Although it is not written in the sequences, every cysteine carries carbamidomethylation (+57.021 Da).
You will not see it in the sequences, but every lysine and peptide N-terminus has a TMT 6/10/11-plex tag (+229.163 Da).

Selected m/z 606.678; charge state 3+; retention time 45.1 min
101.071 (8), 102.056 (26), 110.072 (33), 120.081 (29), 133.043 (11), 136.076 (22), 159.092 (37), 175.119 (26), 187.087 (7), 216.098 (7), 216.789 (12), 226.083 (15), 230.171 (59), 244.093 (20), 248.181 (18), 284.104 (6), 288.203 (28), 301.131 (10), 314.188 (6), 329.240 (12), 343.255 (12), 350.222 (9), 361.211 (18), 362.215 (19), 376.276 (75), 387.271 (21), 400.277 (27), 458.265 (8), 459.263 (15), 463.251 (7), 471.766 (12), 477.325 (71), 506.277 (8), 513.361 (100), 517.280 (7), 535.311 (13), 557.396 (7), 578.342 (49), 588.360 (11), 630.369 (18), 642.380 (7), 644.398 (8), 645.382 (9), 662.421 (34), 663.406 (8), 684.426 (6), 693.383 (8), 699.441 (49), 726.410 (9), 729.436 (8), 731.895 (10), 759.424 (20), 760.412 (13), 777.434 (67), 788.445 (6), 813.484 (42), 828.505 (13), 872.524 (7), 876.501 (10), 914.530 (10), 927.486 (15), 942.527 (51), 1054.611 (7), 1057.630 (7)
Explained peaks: 376.276: y1 +K, 477.325: y2 +T, 777.434: y5 +DGQ, 876.501: y6 +V, 329.240: b1 +V, 400.277: b2 +A, 513.361: b3 +L, 699.441: b4 +W, 813.484: b5 +N, 942.527: b6 +E, 588.360: y3-NH3, 644.398: y4-H2O, 645.382: y4-NH3, 759.424: y5-H2O, 760.412: y5-NH3, 914.530: a6, 216.098: NE-CO internal, 226.083: NE-H2O internal, 244.093: NE internal, 301.131: WN internal, 101.071: Imm-Q, 102.056: Imm-E, 159.092: Imm-W, 230.171: whole tag
Putative peptide: VALWNEVDGQTK (0.99)
Modifications: only the fixed ones | Chemical formula: C76[13C]8H134N18[15N]2O24 | Organism: Rattus norvegicus | Residues the ladder does not order: D8-Q10

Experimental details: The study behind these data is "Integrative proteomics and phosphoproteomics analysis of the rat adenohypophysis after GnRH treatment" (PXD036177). The sample comes from Rattus norvegicus. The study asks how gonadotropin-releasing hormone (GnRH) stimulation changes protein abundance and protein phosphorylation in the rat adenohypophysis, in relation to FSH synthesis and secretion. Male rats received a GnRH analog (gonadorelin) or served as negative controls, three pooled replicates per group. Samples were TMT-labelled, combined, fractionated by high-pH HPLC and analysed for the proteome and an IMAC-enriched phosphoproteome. Experimental condition: material: adenohypophysis; multiplexed conditions: negative control and GnRH (gonadorelin) treated. Digestion protease: trypsin. Spectra were recorded on Q Exactive HF using HCD fragmentation.